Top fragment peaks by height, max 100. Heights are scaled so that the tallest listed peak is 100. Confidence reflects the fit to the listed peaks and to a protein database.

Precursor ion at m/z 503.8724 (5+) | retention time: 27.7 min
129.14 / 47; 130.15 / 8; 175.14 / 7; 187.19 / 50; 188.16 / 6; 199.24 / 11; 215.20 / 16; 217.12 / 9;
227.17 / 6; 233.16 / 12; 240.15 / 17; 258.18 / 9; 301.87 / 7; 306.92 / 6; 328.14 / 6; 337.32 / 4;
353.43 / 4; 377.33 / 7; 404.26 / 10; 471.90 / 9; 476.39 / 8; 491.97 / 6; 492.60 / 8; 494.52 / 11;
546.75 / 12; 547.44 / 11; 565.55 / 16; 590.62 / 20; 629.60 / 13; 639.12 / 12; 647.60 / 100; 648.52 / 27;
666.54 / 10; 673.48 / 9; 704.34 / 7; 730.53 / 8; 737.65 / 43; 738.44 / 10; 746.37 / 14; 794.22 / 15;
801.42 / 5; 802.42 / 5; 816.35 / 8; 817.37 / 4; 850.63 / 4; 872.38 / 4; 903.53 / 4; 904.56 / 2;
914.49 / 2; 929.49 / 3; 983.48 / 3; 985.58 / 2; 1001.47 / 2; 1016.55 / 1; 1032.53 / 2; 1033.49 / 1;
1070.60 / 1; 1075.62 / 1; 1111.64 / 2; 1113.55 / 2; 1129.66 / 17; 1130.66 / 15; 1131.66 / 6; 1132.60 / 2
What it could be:
#1 IEKEGMQLISEKPETEAVVKEK, 99%
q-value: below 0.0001
Protein's organism: Mus musculus
Order not shown by the fragments: I1-M6, S10-E11, K12-P13, T15-E16, K20-K22
Fragment assignments: 129.14 y(1)-H2O, 215.20 a(2), 258.18 y(2)-H2O, 301.87 y(5)(2+), 337.32 y(6)(2+), 404.26 y(3), 565.55 b(10)(2+) or y(10)(2+), 629.60 y(11)(2+), 673.48 y(6), 737.65 y(13)(2+), 794.22 y(14)(2+), 816.35 b(7), 817.37 b(7) 13C, 850.63 y(15)(2+), 903.53 y(8), 904.56 y(8) 13C, 914.49 y(16)(2+), 929.49 b(8), 1032.53 y(9), 1033.49 y(9) 13C, 1129.66 y(10) or b(10)

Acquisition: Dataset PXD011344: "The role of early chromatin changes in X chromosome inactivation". organism=Mus musculus. Experimental condition: strain: TX1072 female embryonic stem cell line or derived clone; material: embryonic stem cell nuclear extract; extract: anti-FLAG immunoprecipitation, on-bead digest. The protease here was trypsin. Fragmentation: HCD; instrument: Orbitrap Fusion. Fragment masses are of low resolution, good to about 0.5 m/z.